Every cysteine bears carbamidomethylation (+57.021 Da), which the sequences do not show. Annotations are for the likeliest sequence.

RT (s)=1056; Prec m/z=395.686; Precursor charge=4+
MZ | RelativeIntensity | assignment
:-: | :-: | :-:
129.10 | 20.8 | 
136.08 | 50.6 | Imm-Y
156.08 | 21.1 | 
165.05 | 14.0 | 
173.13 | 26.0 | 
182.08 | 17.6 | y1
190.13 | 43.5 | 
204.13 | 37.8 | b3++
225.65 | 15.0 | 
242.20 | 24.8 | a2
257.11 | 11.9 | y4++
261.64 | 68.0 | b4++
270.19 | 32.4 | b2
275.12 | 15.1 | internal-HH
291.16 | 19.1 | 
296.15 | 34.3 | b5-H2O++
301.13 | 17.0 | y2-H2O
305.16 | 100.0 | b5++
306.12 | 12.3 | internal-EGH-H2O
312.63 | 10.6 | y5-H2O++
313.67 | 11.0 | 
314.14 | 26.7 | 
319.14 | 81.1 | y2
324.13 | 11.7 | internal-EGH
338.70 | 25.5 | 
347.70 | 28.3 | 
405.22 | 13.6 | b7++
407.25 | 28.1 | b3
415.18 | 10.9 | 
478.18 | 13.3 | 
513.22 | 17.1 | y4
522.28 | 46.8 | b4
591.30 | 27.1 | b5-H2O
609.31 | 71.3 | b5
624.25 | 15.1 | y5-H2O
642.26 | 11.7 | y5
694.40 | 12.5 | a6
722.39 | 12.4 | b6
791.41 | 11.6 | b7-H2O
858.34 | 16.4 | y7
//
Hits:
* RLHDSISEEGHHY (0.99)
Modified residues: none; Formula: C67H98N22O23; Matched intensity: 75%; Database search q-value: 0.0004; Protein match: Calcium/calmodulin-dependent protein kinase type II subunit alpha (CAMK2A, Q9UQM7); Position in protein: 74-86; Protein's organism: Homo sapiens; Neutral mass: 1578.715 Da; Cleavage: one end was not made by the enzyme

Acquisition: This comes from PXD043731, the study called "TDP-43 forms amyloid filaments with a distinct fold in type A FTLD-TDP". In terms of species, the sample is from Homo sapiens. Proteins were proteolysed with chymotrypsin. MS2 spectra: HCD, acquired on Orbitrap Eclipse.